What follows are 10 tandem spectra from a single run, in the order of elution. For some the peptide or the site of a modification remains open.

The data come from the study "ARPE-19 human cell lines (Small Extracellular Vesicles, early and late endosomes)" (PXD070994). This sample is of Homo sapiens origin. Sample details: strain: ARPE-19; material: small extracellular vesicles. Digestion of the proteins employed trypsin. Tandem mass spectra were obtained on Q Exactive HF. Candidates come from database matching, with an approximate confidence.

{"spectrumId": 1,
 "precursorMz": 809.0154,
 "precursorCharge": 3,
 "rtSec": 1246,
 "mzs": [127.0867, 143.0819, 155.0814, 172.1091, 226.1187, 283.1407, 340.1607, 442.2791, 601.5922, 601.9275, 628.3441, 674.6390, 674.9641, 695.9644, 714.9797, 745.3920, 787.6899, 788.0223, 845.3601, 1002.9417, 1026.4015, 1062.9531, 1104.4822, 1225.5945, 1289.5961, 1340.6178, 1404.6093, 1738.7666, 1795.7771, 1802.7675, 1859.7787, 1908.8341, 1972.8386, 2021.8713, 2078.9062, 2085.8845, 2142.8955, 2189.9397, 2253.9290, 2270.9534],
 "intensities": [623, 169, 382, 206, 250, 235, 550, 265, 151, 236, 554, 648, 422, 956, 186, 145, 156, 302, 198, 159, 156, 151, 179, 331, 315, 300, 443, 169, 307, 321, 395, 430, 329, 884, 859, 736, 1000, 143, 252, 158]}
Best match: GPQGP(+15.99)P(+15.99)GP(+15.99)P(+15.99)GDDGM(+15.99)RGEDGEIGPR
Conf.: 0.40
Next best: another sequence or form, 0.60
Marked peaks: 442.28: y4 | 628.34: y6 | 1289.60: y12 | 1404.61: y13 | 845.36: y16^2 | 1802.77: y17 | 1859.78: y18 | 1972.84: y19 | 2085.88: y20 | 2142.90: y21 | 2270.95: y22 | 155.08: b2 | 283.14: b3 | 340.16: b4 | 1225.59: y12-64 | 1340.62: y13-64 | 1738.77: y17-64 | 1795.78: y18-64 | 1908.83: y19-64 | 2021.87: y20-64 | 2078.91: y21-64 | 1062.95: y21-18^2 | 2253.93: y22-17 | 127.09: a2 | 226.12: int PQ

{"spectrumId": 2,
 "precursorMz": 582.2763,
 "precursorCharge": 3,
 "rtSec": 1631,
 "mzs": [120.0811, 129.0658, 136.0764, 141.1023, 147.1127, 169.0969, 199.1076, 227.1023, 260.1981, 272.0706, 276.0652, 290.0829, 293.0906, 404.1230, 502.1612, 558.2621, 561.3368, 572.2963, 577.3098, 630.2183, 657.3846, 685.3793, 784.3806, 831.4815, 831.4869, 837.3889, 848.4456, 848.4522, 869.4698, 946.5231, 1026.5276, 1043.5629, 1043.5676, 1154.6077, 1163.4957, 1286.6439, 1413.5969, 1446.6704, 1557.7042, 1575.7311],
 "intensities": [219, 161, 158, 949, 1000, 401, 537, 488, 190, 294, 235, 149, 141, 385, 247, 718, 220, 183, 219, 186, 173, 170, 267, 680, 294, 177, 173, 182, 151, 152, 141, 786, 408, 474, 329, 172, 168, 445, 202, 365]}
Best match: APEC(+57.02)DQPDNRPGFIK isolated at M+1
Conf.: 0.99
Modified residues: carbamidomethylation on C4; Formula: C74H114N22O25S; Calculated monoisotopic mass: 1742.8046 Da; Share of listed intensity explained: 76%; Source protein: Sodium/myo-inositol cotransporter (SLC5A3, P53794)
Marked peaks: 147.11: y1 | 260.20: y2 | 561.34: y5 | 831.48: y7 | 946.52: y8 | 1043.56: y9 | 1286.64: y11 | 1446.67: y12 | 1575.73: y13 | 558.26: y14^3 | 169.10: b2 | 1026.53: y9-17 | 1154.61: y10-17 | 577.31: y10-18^2 | 1557.70: y13-18 | 141.10: a2 | 199.11: int PE-28 | 227.10: int PE | 272.07: int EC(+57.02)-18 | 276.07: int C(+57.02)D | 290.08: int EC(+57.02) | 404.12: int C(+57.02)DQ | 502.16: int PEC(+57.02)D | 630.22: int PEC(+57.02)DQ | 120.08: imm(F)

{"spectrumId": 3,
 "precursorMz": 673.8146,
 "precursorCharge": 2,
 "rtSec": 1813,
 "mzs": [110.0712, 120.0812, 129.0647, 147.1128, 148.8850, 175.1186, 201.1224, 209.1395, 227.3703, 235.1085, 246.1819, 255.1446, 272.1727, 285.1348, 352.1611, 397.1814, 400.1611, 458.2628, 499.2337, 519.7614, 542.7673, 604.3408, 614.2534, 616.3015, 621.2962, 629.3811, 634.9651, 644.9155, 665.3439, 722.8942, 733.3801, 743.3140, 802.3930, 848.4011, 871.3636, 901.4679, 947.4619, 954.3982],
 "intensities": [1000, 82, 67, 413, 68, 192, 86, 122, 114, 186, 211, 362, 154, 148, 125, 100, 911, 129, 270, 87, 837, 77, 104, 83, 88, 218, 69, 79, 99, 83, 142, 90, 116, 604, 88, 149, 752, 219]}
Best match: DFHVDEQTT(+27.99)VK
Conf.: 0.65
Next best: DFHVDEQT(+27.99)TVK, 0.20
Same sequence; the site is what is uncertain.
Source protein: Alpha-1-antiproteinase (SERPINA1, P34955)
Marked peaks (first sequence): 147.11: y1 | 246.18: y2 | 604.34: y5 | 733.38: y6 | 848.40: y7 | 947.46: y8 | 542.77: y9^2 | 616.30: y10^2 | 400.16: b3 | 499.23: b4 | 614.25: b5 | 743.31: b6 | 871.36: b7 | 458.26: y4-18 | 954.40: b8-18 | 235.11: a2 | 285.13: int FH | 352.16: int HVD | 110.07: imm(H) | 120.08: imm(F)

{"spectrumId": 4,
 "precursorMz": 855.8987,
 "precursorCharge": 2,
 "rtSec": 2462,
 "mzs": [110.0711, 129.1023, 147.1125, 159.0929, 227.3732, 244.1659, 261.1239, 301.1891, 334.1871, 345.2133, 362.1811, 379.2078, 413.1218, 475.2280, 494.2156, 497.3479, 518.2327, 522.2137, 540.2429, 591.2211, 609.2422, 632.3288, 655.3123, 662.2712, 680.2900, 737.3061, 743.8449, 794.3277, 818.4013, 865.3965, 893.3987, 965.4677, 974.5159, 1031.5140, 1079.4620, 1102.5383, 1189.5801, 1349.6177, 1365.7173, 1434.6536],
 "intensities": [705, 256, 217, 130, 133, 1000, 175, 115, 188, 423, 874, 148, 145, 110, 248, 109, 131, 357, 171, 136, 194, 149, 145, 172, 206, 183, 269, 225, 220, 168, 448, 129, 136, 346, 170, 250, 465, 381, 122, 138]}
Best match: KEGAKLEC(+57.02)GGSAMEDK isolated at M+1
Conf.: 0.75
Next best: another sequence or form, 0.25
Marked peaks: 147.11: y1 | 522.21: y4 | 680.29: y6 | 737.31: y7 | 794.33: y8 | 129.10: y1-18 | 662.27: y6-18 | 1434.65: y14-18

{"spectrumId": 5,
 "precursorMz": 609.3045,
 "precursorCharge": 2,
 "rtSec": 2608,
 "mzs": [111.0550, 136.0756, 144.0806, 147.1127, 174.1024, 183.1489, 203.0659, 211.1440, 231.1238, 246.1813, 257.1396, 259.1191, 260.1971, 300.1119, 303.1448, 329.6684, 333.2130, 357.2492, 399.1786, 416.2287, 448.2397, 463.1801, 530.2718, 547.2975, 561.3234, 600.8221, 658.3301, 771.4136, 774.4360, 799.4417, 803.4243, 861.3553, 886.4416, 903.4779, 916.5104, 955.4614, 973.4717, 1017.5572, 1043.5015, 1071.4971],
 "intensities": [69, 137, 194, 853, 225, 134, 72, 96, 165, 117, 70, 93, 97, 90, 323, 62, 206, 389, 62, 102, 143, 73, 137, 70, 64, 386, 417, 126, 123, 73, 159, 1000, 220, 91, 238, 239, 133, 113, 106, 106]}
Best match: C(+39.99)RVPSYDPLK
Conf.: 0.55
Next best: another sequence or form, 0.45
Marked peaks: 147.11: y1 | 260.20: y2 | 357.25: y3 | 300.11: b2 | 399.18: b3 | 861.36: b7 | 1071.50: b9 | 1043.50: a9 | 463.18: int PSYD | 136.08: imm(Y)

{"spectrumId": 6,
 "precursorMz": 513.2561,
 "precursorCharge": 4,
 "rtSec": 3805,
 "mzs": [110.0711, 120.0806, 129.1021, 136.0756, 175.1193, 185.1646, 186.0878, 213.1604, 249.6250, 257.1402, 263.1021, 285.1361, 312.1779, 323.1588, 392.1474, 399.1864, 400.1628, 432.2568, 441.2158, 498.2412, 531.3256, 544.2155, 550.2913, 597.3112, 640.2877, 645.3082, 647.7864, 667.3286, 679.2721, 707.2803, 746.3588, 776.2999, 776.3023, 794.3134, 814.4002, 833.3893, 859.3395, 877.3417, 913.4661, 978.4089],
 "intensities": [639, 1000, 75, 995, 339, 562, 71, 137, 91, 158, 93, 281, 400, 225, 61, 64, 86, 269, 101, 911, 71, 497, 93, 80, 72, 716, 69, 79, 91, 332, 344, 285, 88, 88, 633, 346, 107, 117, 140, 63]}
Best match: MIRFVEYYLTSFHEGR isolated at M+2
Conf.: 0.50
Next best: another sequence or form, 0.50
Marked peaks: 175.12: y1 | 498.24: y4 | 249.63: y4^2 | 645.31: y5 | 323.16: y5^2 | 833.39: y7 | 257.14: int FH-28 | 285.14: int FH | 110.07: imm(H) | 120.08: imm(F) | 136.08: imm(Y)

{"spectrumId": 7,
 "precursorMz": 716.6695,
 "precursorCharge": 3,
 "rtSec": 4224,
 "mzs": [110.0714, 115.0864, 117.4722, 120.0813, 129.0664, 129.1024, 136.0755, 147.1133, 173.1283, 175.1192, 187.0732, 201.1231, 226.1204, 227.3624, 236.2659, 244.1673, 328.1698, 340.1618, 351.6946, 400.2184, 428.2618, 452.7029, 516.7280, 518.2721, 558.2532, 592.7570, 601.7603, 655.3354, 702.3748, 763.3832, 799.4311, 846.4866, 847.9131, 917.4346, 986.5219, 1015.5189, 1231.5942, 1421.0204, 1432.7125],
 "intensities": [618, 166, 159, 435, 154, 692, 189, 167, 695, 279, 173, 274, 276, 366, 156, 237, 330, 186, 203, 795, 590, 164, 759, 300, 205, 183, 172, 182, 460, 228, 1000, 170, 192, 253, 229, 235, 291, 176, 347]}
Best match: RDFVHFDDTSEPPTETVR
Conf.: 0.90
Modified residues: none; Formula: C93H138N26O33; Calculated monoisotopic mass: 2146.9920 Da; Share of listed intensity explained: 59%; Source protein: Alpha-2-macroglobulin (A2M, Q7SIH1)
Marked peaks: 175.12: y1 | 702.37: y6 | 351.69: y6^2 | 799.43: y7 | 400.22: y7^2 | 1015.52: y9 | 1231.59: y11 | 518.27: b4 | 655.34: b5 | 328.17: b5^2 | 917.43: b7 | 516.73: b8^2 | 558.25: b9-18^2 | 601.76: b10-18^2 | 173.13: int TV-28 | 201.12: int TV | 110.07: imm(H) | 120.08: imm(F)

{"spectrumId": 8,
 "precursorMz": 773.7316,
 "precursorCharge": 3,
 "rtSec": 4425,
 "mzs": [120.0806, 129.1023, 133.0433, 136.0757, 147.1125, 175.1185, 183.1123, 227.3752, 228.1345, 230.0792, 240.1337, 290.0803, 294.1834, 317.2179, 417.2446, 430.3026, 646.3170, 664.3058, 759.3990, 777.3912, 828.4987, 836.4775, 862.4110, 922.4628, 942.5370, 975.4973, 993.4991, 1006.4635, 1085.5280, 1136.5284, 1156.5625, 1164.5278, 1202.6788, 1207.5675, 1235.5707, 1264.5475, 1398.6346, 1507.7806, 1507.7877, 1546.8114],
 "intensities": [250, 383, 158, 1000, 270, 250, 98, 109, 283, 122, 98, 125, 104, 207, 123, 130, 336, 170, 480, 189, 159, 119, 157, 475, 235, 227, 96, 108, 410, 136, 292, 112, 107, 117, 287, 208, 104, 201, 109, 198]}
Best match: N(-17.03)GLLTEHNIC(+57.02)EINGQNVIGLK
Conf.: 0.20
Next best: NGLLTEHN(-17.03)IC(+57.02)EINGQNVIGLK, 0.20; another sequence or form, 0.60
Same sequence; the site is what is uncertain.
Marked peaks (first sequence): 147.11: y1 | 317.22: y3 | 430.30: y4 | 828.50: y8 | 942.54: y9 | 862.41: b8 | 975.50: b9 | 1264.55: b11 | 129.10: y1-18 | 240.13: a3 | 133.04: imm(C(cam))

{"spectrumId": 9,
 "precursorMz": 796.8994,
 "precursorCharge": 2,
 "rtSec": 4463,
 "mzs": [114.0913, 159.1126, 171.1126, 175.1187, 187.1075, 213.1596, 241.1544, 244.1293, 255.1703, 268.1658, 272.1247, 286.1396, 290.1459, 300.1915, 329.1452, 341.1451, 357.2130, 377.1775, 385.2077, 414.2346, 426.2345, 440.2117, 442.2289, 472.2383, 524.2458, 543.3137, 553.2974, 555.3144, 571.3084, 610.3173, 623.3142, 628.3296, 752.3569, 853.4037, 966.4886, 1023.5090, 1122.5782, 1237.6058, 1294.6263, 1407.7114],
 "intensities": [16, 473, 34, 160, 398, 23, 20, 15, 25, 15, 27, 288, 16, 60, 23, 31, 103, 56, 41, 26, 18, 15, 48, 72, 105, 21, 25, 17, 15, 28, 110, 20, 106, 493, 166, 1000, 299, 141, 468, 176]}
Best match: VGSEIERMGLVMDR isolated at M+1
Conf.: 0.55
Next best: another sequence or form, 0.45
Marked peaks: 175.12: y1 | 290.15: y2 | 610.32: y10^2 | 244.13: b3

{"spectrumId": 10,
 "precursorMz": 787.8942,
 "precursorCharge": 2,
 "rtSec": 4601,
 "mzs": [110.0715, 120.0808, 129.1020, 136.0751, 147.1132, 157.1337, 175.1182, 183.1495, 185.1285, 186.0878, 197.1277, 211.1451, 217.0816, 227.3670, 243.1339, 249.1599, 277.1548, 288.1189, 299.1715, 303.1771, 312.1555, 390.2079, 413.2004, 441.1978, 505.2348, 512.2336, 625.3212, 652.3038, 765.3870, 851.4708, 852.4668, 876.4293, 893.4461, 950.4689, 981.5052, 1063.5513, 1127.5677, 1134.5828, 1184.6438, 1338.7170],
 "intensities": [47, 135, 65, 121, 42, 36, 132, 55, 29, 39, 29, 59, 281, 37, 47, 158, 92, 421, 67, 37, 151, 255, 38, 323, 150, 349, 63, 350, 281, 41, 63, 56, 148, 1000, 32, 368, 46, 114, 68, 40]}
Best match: ELSE(-18.01)ALGQIFDSQR
Conf.: 0.60
Next best: ELS(-18.01)EALGQIFDSQR, 0.30
Same sequence; the site is what is uncertain.
Source protein: Galectin-3-binding protein (LGALS3BP, Q08380)
Marked peaks (first sequence): 175.12: y1 | 303.18: y2 | 390.21: y3 | 505.23: y4 | 652.30: y5 | 765.39: y6 | 893.45: y7 | 950.47: y8 | 1063.55: y9 | 1134.58: y10 | 243.13: b2 | 441.20: b4 | 512.23: b5 | 625.32: b6 | 312.16: b3-18 | 413.20: a4 | 157.13: int AL-28 | 185.13: int AL | 186.09: int GQ | 299.17: int LGQ | 120.08: imm(F)